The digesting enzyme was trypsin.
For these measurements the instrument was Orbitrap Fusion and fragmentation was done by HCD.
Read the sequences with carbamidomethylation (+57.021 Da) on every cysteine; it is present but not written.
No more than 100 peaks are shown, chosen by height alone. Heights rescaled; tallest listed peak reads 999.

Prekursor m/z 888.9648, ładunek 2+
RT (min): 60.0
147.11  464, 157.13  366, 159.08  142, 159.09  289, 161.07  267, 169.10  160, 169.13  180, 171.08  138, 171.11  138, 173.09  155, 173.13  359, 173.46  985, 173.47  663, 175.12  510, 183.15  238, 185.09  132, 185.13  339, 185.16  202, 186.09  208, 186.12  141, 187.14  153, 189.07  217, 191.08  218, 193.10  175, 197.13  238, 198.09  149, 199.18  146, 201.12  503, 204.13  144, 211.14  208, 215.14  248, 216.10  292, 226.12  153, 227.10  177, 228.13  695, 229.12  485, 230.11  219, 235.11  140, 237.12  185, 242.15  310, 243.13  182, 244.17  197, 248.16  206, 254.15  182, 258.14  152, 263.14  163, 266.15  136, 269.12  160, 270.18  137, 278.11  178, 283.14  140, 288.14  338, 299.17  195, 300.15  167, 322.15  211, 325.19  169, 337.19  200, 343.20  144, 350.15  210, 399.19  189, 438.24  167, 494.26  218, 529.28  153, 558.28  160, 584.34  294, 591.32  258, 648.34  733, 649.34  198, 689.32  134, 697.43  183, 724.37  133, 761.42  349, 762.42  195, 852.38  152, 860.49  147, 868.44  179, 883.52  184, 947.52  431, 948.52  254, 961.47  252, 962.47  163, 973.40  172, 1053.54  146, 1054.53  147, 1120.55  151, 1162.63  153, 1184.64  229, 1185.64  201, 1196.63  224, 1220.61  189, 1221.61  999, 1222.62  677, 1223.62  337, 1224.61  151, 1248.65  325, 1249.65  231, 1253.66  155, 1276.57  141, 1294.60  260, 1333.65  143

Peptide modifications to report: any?
The answer is yes: oxidation on M14.

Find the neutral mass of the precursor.
That works out to 1775.915 Da: (m/z − 1.00728) × 2.

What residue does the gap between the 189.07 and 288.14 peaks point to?
Between the peaks lies a gap of 99.07, matching valine (V), for which the residue mass is 99.07.

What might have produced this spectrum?
GMVQLSDVSVLGPM[Oxidation]VTK, 0.99

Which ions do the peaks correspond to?
y1 at 147.11 | y2 at 248.16 | y4 at 494.26 | y5 at 591.32 | y6 at 648.34 | y7 at 761.42 | y8 at 860.49 | y9 at 947.52 | y12 at 1248.65 | b2 at 189.07 | b3 at 288.14 | b5 at 529.28 | y6-CH4SO at 584.34 | y7-CH4SO at 697.43 | y9-CH4SO at 883.52 | y12-CH4SO at 1184.64 | a2 at 161.07 | y6 13C at 649.34 | y7 13C at 762.42 | y9 13C at 948.52 | y12-CH4SO 13C at 1185.64 | y12 13C at 1249.65

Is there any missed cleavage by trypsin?
There are none.

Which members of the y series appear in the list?
y1, y2, y4, y5, y6, y7, y8, y9 and y12.